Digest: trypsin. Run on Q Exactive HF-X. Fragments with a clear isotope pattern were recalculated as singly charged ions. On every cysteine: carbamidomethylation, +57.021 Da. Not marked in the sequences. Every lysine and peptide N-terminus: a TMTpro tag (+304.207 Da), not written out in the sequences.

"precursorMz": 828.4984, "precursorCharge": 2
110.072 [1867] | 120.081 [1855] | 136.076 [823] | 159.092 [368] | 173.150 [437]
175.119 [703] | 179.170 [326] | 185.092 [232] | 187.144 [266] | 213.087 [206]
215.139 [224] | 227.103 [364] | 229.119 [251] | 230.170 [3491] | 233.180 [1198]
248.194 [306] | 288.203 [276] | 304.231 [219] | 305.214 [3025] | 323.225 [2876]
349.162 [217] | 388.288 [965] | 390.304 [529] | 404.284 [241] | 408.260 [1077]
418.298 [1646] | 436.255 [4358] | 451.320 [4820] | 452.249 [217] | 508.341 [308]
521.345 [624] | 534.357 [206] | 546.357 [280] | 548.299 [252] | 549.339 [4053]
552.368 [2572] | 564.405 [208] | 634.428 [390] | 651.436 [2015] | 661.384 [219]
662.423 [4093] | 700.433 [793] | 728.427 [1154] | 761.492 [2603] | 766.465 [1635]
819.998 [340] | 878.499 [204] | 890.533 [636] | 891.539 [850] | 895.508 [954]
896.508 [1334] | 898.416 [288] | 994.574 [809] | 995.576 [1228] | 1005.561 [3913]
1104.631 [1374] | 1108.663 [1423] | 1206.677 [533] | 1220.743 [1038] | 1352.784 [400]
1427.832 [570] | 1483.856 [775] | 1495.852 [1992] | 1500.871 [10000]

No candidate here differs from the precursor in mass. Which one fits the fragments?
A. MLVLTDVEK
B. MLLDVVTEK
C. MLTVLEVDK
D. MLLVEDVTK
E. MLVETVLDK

Option D. Match counts for b and y ions: 6 for A, 6 for B, 4 for C, 14 for D and 5 for E.

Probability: 99%
Fragment matches:
229.119  VE internal
305.214  whole tag
408.260  a1
436.255  b1
451.320  y1
521.345  a2
534.357  y2-H2O
549.339  b2
552.368  y2
634.428  a3
651.436  y3
662.423  b3
761.492  b4
766.465  y4
890.533  b5
895.508  y5
994.574  y6
1005.561  b6
1104.631  b7
1220.743  y8